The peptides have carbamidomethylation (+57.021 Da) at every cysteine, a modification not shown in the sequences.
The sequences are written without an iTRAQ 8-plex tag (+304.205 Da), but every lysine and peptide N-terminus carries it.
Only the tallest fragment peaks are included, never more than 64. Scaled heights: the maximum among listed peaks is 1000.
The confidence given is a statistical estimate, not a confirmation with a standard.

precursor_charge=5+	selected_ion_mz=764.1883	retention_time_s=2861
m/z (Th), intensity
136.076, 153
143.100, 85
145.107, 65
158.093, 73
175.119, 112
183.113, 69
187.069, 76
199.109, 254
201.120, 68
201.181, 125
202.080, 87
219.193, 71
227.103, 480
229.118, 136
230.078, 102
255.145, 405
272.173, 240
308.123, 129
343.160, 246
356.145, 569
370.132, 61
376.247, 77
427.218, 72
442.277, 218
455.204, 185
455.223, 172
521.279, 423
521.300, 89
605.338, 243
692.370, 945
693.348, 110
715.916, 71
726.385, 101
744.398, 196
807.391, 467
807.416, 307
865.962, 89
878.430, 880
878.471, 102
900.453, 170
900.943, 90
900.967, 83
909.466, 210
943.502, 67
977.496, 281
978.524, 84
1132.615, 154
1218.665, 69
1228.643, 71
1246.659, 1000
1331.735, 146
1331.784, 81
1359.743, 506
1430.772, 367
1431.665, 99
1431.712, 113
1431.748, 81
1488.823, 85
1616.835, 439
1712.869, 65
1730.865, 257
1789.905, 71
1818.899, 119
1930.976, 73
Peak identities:
175.119  y1 +R
272.173  y2 +P
442.277  y4 +GL
605.338  y5 +Y
692.370  y6 +S
807.391  y7 +N[+0.9840]
878.430  y8 +A
977.496  y9 +V
1431.712  y13
521.279  b2 +TD
1132.615  b8
1246.659  b9 +N
1359.743  b10 +L
1430.772  b11 +A
744.398  b12(2+) +G
1616.835  b13 +E
1730.865  b14 +N
865.962  b14(2+)
909.466  b15(2+) +S
1930.976  b16 +I
158.093  y1-NH3
255.145  y2-NH3
1228.643  b9-H2O
1712.869  b14-H2O
900.453  b15-H2O(2+)
900.967  b15-NH3(2+)
1218.665  a9
183.113  internal SI-H2O
187.069  internal GE
201.120  internal SI
202.080  internal NS
227.103  internal PE
229.118  internal ID
230.078  internal DN
308.123  internal SYG
343.160  internal IDN
356.145  internal PEE
136.076  imm(Y)
Top candidate: TDSRPSIANLAGENSIIDNLPEEVVAN[+0.9840]SYGLPR (almost certain)
Elemental formula: C157[13C]7H266N45[15N]O58 | Mass error: -11.3 ppm | Share of listed intensity explained: 78% | Bonds covered: 19 of 32 | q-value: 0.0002 | Precursor neutral mass: 3815.905 Da | Order taken from the database: T1-D2, S3-A8, I17-L20, P21-V24, G30-L31

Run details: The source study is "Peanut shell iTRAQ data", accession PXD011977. Species of origin: Arachis hypogaea. Conditions of this sample: run type: fraction series; material: shell; extract: high-pH reversed-phase peptide fraction; itraq channels: mixed treatment conditions. Protein cleavage by trypsin. MS/MS acquired on TripleTOF 5600.